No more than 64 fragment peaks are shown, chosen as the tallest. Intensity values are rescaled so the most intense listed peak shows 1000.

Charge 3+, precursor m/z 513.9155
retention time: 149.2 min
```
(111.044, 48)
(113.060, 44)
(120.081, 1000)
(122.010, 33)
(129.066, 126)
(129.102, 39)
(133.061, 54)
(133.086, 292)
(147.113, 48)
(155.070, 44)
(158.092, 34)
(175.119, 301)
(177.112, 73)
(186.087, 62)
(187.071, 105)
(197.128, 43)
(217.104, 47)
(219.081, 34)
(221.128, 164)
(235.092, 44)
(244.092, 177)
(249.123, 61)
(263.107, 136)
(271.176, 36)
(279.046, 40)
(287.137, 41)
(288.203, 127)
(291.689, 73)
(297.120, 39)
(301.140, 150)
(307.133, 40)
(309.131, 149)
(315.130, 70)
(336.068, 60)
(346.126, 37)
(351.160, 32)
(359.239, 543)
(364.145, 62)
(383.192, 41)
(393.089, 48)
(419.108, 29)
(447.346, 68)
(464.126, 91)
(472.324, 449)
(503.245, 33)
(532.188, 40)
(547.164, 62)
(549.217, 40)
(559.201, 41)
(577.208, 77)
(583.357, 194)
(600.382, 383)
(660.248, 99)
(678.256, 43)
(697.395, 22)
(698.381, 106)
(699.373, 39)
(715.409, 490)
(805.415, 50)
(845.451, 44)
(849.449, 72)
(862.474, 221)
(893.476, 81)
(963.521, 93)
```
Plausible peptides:
#1 AGGEC[+45.9877]LTFDQLALR - 90%
Peak annotations:
```
(111.044, 48) unassigned
(113.060, 44) unassigned
(120.081, 1000) immonium F
(122.010, 33) unassigned
(129.066, 126) b2+
(129.102, 39) unassigned
(133.061, 54) unassigned
(133.086, 292) unassigned
(147.113, 48) unassigned
(155.070, 44) unassigned
(158.092, 34) a3+
(175.119, 301) y1+
(177.112, 73) unassigned
(186.087, 62) b3+
(187.071, 105) int. GE
(197.128, 43) unassigned
(217.104, 47) unassigned
(219.081, 34) unassigned
(221.128, 164) int. TF-CO
(235.092, 44) unassigned
(244.092, 177) int. DQ
(249.123, 61) int. TF
(263.107, 136) unassigned
(271.176, 36) y2-NH3+
(279.046, 40) int. EC[+45.9877]
(287.137, 41) a4+
(288.203, 127) y2+
(291.689, 73) unassigned
(297.120, 39) b4-H2O+
(301.140, 150) unassigned
(307.133, 40) unassigned
(309.131, 149) unassigned
(315.130, 70) b4+
(336.068, 60) int. GEC[+45.9877]
(346.126, 37) unassigned
(351.160, 32) unassigned
(359.239, 543) y3+
(364.145, 62) unassigned
(383.192, 41) unassigned
(393.089, 48) int. GGEC[+45.9877]
(419.108, 29) unassigned
(447.346, 68) unassigned
(464.126, 91) b5+
(472.324, 449) y4+
(503.245, 33) unassigned
(532.188, 40) unassigned
(547.164, 62) unassigned
(549.217, 40) a6+
(559.201, 41) b6-H2O+
(577.208, 77) b6+
(583.357, 194) y5-NH3+
(600.382, 383) y5+
(660.248, 99) b7-H2O+
(678.256, 43) b7+
(697.395, 22) y6-H2O+
(698.381, 106) y6-NH3+
(699.373, 39) unassigned
(715.409, 490) y6+
(805.415, 50) unassigned
(845.451, 44) y7-NH3+
(849.449, 72) unassigned
(862.474, 221) y7+
(893.476, 81) unassigned
(963.521, 93) y8+
```

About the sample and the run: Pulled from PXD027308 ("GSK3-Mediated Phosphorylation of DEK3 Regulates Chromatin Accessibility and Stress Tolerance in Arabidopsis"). Origin (species): Arabidopsis thaliana. The study asks how GSK3 (ASKβ/AtSK31)-mediated phosphorylation of the chromatin protein DEK3 at T313 changes nuclear DEK3 protein complexes in Arabidopsis. GFP immunoprecipitations from cross-linked nuclear extracts of seedlings expressing wild-type DEK3-GFP, phospho-null T313A or phospho-mimic T313D DEK3-GFP were compared with untagged Col-0 controls, in three batches. Recorded for this sample: material: seedling nuclei; time: 10 days old; genotype: DEK3 T313A-GFP (phospho-null); treatment: GFP immunoprecipitation; extract: anti-GFP pull-down of cross-linked nuclear extract. The peptides come from proteins digested with trypsin. The peptide ions were fragmented by HCD; the mass spectrometer was Q Exactive.